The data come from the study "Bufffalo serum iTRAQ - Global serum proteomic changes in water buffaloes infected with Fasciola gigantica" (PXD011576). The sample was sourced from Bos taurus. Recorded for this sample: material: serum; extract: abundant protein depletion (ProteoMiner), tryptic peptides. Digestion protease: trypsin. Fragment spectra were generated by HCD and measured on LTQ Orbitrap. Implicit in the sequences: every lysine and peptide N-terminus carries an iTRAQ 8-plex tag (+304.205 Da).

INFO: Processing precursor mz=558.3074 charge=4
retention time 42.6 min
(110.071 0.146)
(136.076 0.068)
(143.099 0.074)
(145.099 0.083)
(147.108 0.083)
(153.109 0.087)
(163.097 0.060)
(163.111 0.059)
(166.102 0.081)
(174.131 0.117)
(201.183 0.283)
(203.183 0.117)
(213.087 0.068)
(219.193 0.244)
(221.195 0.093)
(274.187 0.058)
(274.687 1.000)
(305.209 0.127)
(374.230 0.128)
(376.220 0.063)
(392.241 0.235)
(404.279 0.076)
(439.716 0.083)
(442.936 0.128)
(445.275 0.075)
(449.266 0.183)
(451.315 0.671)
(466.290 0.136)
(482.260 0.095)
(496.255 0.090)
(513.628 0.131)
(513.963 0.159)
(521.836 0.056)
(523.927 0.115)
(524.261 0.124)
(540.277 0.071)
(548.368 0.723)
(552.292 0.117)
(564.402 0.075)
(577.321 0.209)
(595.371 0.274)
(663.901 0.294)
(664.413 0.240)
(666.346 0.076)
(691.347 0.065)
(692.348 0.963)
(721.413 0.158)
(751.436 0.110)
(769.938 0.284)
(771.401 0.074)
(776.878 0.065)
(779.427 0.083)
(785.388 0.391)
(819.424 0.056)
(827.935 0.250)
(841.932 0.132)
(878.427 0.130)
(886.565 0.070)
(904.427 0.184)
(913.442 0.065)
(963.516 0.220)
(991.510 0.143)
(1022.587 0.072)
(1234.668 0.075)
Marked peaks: 110.071 is imm H, 213.087 is internal DP, 274.687 is y2^2+, 305.209 is tag ion, 392.241 is b1, 442.936 is y9^3+, 449.266 is b2, 451.315 is y1, 513.628 is y11^3+, 513.963 is y11^3+ 13C, 521.836 is y7^2+, 523.927 is b12^3+, 524.261 is b12^3+ 13C, 548.368 is y2, 577.321 is b3, 595.371 is y8^2+, 663.901 is y9^2+, 692.348 is b4, 721.413 is y10^2+, 769.938 is y11^2+, 771.401 is b5-H2O, 776.878 is b12-NH3^2+, 785.388 is b12^2+, 841.932 is b13^2+, 886.565 is y6, 904.427 is b6
Top candidate: SGQDPDHFRPAGLPK
Estimated confidence: 99%
Modifications: only the fixed ones
Elemental formula: C85[13C]14H156N28[15N]2O28
Calculated monoisotopic mass: 2229.2116 Da
Error: -5.0 ppm
Bonds covered: 12 of 14
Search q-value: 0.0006
Protein's organism: Bos taurus
Precursor neutral mass: 2229.200 Da
Stretches of unproven order: P10-G12